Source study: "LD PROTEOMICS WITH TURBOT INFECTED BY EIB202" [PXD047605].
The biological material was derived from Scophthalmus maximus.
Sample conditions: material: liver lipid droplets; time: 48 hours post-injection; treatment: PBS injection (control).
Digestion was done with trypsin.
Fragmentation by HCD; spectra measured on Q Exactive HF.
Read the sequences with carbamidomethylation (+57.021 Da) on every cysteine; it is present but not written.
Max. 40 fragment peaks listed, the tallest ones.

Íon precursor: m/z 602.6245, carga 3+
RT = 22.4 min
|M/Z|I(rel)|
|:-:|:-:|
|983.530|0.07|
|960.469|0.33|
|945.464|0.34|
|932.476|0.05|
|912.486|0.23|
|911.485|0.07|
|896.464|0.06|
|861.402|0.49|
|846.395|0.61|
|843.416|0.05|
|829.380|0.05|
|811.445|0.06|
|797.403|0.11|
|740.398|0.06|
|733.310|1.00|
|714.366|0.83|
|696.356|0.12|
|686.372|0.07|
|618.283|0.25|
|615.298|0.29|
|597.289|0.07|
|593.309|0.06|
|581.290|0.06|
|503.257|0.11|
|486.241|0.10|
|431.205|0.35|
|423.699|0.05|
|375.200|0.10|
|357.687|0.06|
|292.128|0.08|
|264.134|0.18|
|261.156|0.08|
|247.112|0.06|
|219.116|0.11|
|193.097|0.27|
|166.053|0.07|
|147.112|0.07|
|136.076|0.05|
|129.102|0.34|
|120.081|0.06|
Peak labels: 129.102 (y1-H2O), 147.112 (y1), 219.116 (int(VM[+15.9949]-CO)), 247.112 (int(VM[+15.9949])), 261.156 (y2), 357.687 (b6^2), 375.200 (y3), 423.699 (y7^2), 431.205 (b7^2), 503.257 (y4), 581.290 (precursor-CH4SO^3), 597.289 (b5-H2O), 615.298 (b5), 618.283 (y5), 686.372 (a6), 696.356 (b6-H2O), 714.366 (b6), 733.310 (y6), 797.403 (b7-CH4SO), 846.395 (y7), 861.402 (b7), 932.476 (a8), 945.464 (y8), 960.469 (b8)
Possible peptides:
#1 KIEDEVM[+15.9949]VLDDQNNK (confidence 99%)
Calculated mass: 1804.8513 Da | Explained intensity: 80% | Order not fixed by the main ion series: K1-E5